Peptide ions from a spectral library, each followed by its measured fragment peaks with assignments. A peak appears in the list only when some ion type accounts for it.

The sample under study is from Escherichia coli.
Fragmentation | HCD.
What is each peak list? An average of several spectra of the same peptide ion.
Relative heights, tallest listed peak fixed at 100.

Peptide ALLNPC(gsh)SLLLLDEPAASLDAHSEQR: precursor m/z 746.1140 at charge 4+
pk 230.114 18 "int AAS"
pk 240.135 10 "int PAA"
pk 298.213 8 "b3"
pk 303.178 19 "y2"
pk 327.168 7 "int PAAS"
pk 358.160 6 "int LDE"
pk 412.255 7 "b4"
pk 519.253 20 "y4"
pk 557.266 15 "y10++"
pk 592.789 10 "y11++"
pk 632.312 11 "y12-H2O++"
pk 632.804 10 "y12-NH3++"
pk 641.313 100 "y12++"
pk 656.310 21 "y5"
pk 696.830 21 "y13-H2O++"
pk 727.351 29 "y6"
pk 763.350 29 "y14++"
pk 819.891 18 "y15++"
pk 842.374 34 "y7"
pk 932.431 12 "int PC(gsh)SLLL"
pk 955.468 19 "y8"
pk 1042.495 39 "y9"
pk 1113.540 30 "y10"
pk 1184.570 15 "y11"
pk 1230.586 12 "b9"
pk 1281.621 30 "y12"
Conf.: 99%

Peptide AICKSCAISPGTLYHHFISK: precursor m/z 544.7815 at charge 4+
pk 157.135 78 "a2"
pk 185.130 43 "b2"
pk 216.136 18 "y2-H2O"
pk 234.146 74 "y2"
pk 238.120 11 "int PGT-H2O"
pk 256.131 28 "int PGT"
pk 347.231 20 "y3"
pk 433.903 60 "y11+++"
pk 466.245 11 "y7++"
pk 494.306 22 "y4"
pk 573.317 18 "y9++"
pk 592.818 17 "y10-H2O++"
pk 601.824 47 "y10++"
pk 631.363 35 "y5"
pk 641.345 29 "y11-H2O++"
pk 650.351 100 "y11++"
pk 669.336 24 "int PGTLYH"
pk 684.857 11 "y12-H2O++"
pk 693.865 35 "y12++"
pk 768.421 35 "y6"
pk 931.484 34 "y7"
pk 1044.568 13 "y8"
pk 1202.638 15 "y10"
Conf.: 99%